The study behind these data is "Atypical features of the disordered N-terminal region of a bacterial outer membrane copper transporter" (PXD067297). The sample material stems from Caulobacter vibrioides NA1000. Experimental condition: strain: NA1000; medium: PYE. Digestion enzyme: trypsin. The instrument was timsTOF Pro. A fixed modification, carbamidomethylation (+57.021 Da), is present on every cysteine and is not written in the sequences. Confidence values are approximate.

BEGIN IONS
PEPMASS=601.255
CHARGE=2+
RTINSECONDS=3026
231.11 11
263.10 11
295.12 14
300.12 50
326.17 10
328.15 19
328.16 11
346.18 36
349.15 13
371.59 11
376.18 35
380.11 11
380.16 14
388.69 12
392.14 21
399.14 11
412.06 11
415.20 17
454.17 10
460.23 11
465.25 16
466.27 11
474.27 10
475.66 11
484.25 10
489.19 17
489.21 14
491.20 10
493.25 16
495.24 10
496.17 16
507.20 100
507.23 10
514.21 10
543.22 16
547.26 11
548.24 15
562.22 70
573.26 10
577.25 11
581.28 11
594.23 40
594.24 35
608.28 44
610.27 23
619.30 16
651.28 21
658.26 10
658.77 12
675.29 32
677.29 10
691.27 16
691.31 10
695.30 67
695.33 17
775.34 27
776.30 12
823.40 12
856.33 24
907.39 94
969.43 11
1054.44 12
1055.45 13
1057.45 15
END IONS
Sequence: MTLFDSPDFE
Certainty: very high, 99%
Chemical formula: C54H76N10O19S
Bond coverage: 7 of 9
Species: Caulobacter vibrioides
Measured neutral mass: 1200.495 Da
Residues whose order the peaks leave open: M1-T2, P7-D8
Annotation: {"295.12": "y2", "507.20": "y4", "594.24": "y5", "856.33": "y7", "969.43": "y8", "346.18": "b3", "493.25": "b4", "608.28": "b5", "695.30": "b6", "907.39": "b8", "1054.44": "b9", "392.14": "y3-H2O", "489.19": "y4-H2O", "691.27": "y6-H2O", "328.16": "b3-H2O", "677.29": "b6-H2O", "376.18": "int LFD"}